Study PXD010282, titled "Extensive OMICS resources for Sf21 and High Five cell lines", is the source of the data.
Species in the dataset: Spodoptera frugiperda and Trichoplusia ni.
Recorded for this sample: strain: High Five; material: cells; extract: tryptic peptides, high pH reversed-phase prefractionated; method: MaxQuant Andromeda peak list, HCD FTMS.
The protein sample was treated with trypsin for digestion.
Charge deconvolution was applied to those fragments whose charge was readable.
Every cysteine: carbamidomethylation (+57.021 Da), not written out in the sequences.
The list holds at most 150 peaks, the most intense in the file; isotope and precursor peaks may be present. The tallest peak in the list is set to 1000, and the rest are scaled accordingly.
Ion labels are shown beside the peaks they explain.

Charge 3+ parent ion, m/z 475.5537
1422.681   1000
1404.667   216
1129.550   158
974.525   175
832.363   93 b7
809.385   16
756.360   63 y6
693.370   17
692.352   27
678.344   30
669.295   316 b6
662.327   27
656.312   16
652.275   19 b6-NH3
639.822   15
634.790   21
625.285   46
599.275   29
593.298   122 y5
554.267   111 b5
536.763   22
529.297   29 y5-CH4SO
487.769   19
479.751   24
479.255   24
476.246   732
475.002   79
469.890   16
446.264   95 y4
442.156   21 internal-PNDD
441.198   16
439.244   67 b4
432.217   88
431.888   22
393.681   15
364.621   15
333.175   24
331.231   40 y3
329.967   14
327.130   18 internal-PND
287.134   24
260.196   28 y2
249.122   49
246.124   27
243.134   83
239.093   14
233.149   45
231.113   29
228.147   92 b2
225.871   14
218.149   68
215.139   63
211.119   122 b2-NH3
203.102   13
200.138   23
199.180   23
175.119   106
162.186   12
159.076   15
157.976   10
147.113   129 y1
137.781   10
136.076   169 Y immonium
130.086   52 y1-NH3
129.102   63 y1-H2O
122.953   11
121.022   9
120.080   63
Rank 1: ARPNDDYM(+15.99)DALK
Conf.: very strong, 99%
Modified residues: oxidation on M8 | Formula: C59H93N17O22S | Calculated mass: 1423.6402 Da | Mass error: -0.6 ppm | Matched intensity: 31% | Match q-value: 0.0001 | Protein's organism: Trichoplusia ni